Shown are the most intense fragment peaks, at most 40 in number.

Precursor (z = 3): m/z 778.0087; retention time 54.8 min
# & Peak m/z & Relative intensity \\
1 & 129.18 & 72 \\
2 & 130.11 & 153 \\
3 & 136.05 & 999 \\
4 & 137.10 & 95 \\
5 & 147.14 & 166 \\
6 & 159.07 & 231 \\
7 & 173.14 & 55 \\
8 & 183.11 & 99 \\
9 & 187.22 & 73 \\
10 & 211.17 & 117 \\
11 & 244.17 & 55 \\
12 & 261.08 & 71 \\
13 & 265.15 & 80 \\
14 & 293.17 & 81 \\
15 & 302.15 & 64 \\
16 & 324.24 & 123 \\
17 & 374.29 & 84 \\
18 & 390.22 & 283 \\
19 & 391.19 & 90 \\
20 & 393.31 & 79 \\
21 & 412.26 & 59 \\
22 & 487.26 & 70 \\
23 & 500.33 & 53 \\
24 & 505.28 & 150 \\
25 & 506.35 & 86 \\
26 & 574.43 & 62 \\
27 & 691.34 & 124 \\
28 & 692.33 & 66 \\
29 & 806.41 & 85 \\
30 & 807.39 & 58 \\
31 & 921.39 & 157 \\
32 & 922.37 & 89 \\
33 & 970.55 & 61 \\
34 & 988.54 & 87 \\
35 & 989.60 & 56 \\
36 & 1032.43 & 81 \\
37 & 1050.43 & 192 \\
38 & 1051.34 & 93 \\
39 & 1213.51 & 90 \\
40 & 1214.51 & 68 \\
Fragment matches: y1 +K at 147.14, y3 +GW at 390.22, y4 +D at 505.28, y5 +W at 691.34, y6 +D at 806.41, y7 +D at 921.39, y8 +E at 1050.43, y9 +Y at 1213.51, b2 +YP at 261.08, b3 +I at 374.29, b5 +IS at 574.43, b9 at 988.54, y1-H2O at 129.18, y1-NH3 at 130.11, y8-H2O at 1032.43, b9-H2O at 970.55, imm(Y) at 136.05, imm(W) at 159.07, y3 13C at 391.19, y7 13C at 922.37, b9 13C at 989.60, y8 13C at 1051.34, y9 13C at 1214.51
Top hit: YPIISIEDGMYEDDWDGWK
Assignment confidence: confident
Calculated mass: 2331.0042 Da | Mass error: +0.0 ppm | Matched intensity: 73% | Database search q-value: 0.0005

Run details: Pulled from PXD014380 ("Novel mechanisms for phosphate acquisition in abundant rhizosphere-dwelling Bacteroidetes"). Sample: Flavobacterium sp. 316. Cultures in Minimal A medium (glucose) with 1.4 mM or 50 µM KH2PO4, harvested mid-exponential (~18 h); tryptic peptides, nanoLC reversed phase C18 (PepMap), Orbitrap Fusion, HCD with ion trap MS2, label-free quantification (MaxQuant). Recorded for this sample: strain: DSM2064 (UW101); treatment: phosphate replete; dose: 1.4 mM KH2PO4; medium: Minimal A medium with glucose. Proteolysis: trypsin. Acquisition instrument: Orbitrap Fusion ETD. Fragment m/z values are accurate only to about 0.5.